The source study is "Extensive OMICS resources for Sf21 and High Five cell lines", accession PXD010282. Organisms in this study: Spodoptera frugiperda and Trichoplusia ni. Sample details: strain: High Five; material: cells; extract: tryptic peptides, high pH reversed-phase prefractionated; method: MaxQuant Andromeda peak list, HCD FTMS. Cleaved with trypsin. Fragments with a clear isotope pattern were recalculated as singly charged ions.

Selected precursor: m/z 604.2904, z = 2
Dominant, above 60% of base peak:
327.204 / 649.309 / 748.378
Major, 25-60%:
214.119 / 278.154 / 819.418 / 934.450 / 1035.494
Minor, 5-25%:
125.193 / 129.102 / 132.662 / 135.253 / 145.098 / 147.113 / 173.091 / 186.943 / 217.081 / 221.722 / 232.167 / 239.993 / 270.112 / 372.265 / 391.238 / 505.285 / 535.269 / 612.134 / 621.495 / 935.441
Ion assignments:
145.098  a2
173.091  b2
214.119  internal VN
217.081  internal TD
535.269  y5
649.309  y6
748.378  y7
819.418  y8
934.450  y9
1035.494  y10
Likeliest peptide: ATTDAVNGMTAR 99%
Mods: none
Chemical formula: C47H82N16O19S
Theoretical neutral mass: 1206.5663 Da
Error: -0.0 ppm
From protein: Probable isoaspartyl peptidase/L-asparaginase GA20639 isoform X1 (LOC113491893, A0A7E5V9E1)
Residues: 332-343
Measured neutral mass: 1206.566 Da
Stretches of unproven order: A1-T2, G8-R12